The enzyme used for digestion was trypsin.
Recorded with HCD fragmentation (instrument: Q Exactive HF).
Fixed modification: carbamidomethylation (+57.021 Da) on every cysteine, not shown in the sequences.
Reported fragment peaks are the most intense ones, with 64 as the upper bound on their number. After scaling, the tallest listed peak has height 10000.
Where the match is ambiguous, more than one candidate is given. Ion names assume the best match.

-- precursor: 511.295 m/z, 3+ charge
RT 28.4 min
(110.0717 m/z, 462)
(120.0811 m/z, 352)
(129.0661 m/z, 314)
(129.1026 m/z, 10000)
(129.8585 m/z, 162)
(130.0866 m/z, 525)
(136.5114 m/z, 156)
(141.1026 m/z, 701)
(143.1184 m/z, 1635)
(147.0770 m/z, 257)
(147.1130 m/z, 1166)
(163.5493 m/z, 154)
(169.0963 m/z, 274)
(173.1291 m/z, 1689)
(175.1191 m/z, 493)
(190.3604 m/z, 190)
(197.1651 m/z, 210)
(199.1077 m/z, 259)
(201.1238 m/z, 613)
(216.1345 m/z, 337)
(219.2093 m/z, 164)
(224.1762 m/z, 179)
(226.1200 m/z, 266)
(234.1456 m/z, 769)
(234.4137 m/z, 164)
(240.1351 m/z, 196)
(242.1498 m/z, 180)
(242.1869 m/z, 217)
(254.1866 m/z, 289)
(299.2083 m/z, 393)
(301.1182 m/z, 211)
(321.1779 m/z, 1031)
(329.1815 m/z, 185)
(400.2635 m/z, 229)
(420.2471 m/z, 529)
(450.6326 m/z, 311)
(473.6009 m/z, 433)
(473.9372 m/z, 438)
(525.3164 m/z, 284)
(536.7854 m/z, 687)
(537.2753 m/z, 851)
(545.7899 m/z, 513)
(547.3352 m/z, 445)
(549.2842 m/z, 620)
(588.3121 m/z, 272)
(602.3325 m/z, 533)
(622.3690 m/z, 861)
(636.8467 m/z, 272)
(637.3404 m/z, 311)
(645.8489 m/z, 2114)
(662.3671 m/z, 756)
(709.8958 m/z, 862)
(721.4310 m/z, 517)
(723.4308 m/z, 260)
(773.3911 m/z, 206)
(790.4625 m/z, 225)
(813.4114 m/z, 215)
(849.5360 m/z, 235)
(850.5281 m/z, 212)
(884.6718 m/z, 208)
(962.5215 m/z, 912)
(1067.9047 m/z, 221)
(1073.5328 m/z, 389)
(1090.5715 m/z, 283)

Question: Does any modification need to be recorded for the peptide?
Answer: No modifications to list.

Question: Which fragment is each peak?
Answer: {"y1 +K": 147.1130, "y2 +S": 234.1456, "y3 +S": 321.1779, "y4 +V": 420.2471, "y5 +E": 549.2842, "y6 +L": 662.3671, "y7 +K": 790.4625, "y9 +GD": 962.5215, "y10 +Q": 1090.5715, "y10++": 545.7899, "y11++ +L": 602.3325, "y12++ +S": 645.8489, "y13++ +K": 709.8958, "y13+++": 473.6009, "b2 +LK": 242.1869, "y1-H2O": 129.1026, "y1-NH3": 130.0866, "y2-H2O": 216.1345, "y10-NH3": 1073.5328, "y10-H2O++": 536.7854, "y10-NH3++": 537.2753, "y12-H2O++": 636.8467, "y12-NH3++": 637.3404, "b2-H2O": 224.1762, "internal SLQ": 329.1815, "y13+++ 13C": 473.9372}

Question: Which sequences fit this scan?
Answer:
- LKSLQGDKLEVSSK (confidence 99%)